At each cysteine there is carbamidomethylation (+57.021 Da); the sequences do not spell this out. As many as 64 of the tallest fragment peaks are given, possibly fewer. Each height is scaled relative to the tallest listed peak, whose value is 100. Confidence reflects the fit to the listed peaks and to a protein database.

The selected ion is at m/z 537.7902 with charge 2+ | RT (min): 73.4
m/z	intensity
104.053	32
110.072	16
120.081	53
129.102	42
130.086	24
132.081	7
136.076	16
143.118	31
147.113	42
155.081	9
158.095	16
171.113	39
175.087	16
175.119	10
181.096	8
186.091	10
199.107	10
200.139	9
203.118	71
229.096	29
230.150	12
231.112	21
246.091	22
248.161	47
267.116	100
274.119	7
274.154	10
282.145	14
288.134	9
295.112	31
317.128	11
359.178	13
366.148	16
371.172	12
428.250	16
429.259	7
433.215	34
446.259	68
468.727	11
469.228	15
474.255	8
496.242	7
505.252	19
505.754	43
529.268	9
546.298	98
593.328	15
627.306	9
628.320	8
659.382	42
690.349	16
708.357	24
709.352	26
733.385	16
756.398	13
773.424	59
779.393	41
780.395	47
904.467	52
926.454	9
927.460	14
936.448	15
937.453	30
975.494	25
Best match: VAMNILNSGR [0.99]
Modified residues: none
Theoretical neutral mass: 1073.5652 Da
Intensity explained: 28%
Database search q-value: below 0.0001
From protein: Complex I assembly factor ACAD9, mitochondrial (Acad9, Q8JZN5)
Taxon: Mus musculus
Peaks accounted for: 104.053 [imm M], 143.118 [a2], 171.113 [b2], 175.119 [y1], 317.128 [internal AMN], 428.250 [internal ILNS], 433.215 [y4], 546.298 [y5], 659.382 [y6], 773.424 [y7], 904.467 [y8], 975.494 [y9]

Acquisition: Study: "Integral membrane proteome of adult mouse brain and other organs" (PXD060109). The sample derives from Mus musculus. Sample conditions: genotype: wild type; material: heart; extract: integral membrane fraction (carbonate-extracted); time: adult. The proteins had been digested by trypsin.